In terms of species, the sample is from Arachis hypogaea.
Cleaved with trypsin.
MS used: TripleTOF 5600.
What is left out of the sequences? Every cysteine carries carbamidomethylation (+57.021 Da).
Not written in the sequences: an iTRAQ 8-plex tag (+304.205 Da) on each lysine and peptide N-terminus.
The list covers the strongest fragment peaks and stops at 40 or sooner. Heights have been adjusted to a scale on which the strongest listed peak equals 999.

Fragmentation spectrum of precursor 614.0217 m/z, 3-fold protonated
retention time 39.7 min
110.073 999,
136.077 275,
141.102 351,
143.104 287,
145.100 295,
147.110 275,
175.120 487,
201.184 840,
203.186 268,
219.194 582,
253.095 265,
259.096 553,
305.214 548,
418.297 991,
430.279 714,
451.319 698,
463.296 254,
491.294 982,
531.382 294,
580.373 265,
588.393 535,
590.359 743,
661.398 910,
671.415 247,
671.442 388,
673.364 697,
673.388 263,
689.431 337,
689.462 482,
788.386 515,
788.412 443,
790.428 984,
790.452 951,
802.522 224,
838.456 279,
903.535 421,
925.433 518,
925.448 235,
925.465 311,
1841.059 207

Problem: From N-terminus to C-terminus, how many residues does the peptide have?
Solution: Its length is 14 residues.

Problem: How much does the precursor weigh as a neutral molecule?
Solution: It comes to 1839.043 Da, via (m/z − 1.00728) × 3.

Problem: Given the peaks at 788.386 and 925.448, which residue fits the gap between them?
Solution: The gap comes to 137.062. The residue that fits is histidine (H), residue mass 137.059.

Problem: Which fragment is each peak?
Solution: y1 +R 175.120, y4 +AAL 430.279, y6 +QD 673.364, y7 +D 788.386, y8 +H 925.448, b1 +L 418.297, b2 +L 531.382, b3 +G 588.393, b4 +T 689.462, b5 +I 802.522, b4-H2O 671.442, immonium H 110.073, whole tag 305.214

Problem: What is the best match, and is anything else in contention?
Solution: LLGTILHDQDAALR - near certain

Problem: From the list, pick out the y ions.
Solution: y1, y4, y6, y7 and y8.

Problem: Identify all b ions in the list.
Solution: b1, b2, b3, b4 and b5.